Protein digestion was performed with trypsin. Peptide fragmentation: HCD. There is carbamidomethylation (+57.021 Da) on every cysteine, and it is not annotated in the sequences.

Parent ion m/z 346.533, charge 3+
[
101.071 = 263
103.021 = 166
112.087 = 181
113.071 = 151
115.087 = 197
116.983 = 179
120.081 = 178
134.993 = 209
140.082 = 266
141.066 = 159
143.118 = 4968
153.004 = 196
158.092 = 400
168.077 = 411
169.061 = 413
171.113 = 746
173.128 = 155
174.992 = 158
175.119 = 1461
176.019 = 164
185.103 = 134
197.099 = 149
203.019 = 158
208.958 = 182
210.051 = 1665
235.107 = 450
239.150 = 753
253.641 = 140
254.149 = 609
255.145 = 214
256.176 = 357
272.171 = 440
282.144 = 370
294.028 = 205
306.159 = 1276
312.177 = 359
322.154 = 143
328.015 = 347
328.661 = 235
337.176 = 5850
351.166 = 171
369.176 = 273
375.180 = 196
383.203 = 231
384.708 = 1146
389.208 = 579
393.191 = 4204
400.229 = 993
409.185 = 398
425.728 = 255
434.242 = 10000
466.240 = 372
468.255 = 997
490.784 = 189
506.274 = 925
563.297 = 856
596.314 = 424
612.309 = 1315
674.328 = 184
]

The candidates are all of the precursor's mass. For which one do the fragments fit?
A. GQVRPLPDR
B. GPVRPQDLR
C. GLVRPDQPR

C fits best. Count of matched b and y ions: 2 for A, 3 for B and 8 for C.

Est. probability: 0.99
Identified fragments: 101.071 -> immonium Q | 112.087 -> immonium R-NH3 | 143.118 -> a2 | 158.092 -> y1-NH3 | 171.113 -> b2 | 175.119 -> y1 | 255.145 -> y2-NH3 | 256.176 -> VR internal | 272.171 -> y2 | 383.203 -> y3-NH3 | 384.708 -> y6++ | 400.229 -> y3 | 425.728 -> y7-NH3++ | 434.242 -> y7++ | 468.255 -> VRPD internal | 490.784 -> y8++ | 612.309 -> y5